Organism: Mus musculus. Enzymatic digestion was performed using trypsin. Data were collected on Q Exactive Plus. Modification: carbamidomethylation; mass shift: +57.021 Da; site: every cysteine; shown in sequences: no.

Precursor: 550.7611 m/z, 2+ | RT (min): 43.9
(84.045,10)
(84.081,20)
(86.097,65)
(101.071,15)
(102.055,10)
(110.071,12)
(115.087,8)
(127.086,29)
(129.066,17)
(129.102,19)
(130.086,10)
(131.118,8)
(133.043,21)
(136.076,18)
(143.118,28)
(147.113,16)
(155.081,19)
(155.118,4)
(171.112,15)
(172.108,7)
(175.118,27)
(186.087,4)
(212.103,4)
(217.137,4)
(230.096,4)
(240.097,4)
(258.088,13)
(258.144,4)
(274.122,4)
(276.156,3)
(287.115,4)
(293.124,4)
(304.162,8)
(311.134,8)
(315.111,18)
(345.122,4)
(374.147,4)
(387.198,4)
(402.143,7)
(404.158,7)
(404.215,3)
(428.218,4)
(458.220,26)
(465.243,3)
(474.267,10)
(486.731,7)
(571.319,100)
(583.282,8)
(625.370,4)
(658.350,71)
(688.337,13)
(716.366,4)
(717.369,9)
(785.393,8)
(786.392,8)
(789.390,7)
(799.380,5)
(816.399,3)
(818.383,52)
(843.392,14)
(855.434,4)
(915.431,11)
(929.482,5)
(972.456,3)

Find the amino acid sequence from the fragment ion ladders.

The precursor at m/z 550.7611 with charge 2+ has a neutral mass of 1099.508 Da.

y ladder, starting at 19.018 for water plus a proton, read from the C-terminus:
y1 175.118: +156.100 = R
y2 304.162: +129.044 = E
y4 474.267: +170.105 = a gap that fits A + V, or G + L/I (order open)
y5 571.319: +97.052 = P
y6 658.350: +87.031 = S
y7 818.383: +160.033 = C(+57.02)
y8 915.431: +97.048 = P
y9 972.456: +57.025 = G
Delta (MH+ - last y): 128.06 = a gap that fits Q, or A + G (order open)

b ladder as read from the N-terminus, with a proton (1.007) as the base:
b? 129.066: +128.059 = a gap that fits Q, or A + G (order open)
b? 186.087: +57.021 = G

What the steps support is <gap 128.059>GPCSP<gap 170.105>ER; they leave the rest open.

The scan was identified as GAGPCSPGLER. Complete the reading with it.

Gap 128.059 -> GA (128.059)
Gap 170.105 -> GL (170.106)
Calculated mass 1099.508 Da; observed 1099.508 Da.

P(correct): 99%
Interpreted peaks: 175.118 (y1), 304.162 (y2), 474.267 (y4), 571.319 (y5), 658.350 (y6), 818.383 (y7), 915.431 (y8), 458.220 (y8++), 972.456 (y9), 486.731 (y9++), 129.066 (b2), 186.087 (b3), 101.071 (a2), 127.086 (internal-GP-CO), 143.118 (internal-GL-CO), 155.081 (internal-GP), 171.112 (internal-GL), 315.111 (internal-GPC), 345.122 (internal-PCS), 402.143 (internal-GPCS), 84.045 (imm E-H2O), 86.097 (imm L/I), 102.055 (imm E), 133.043 (imm C(cam))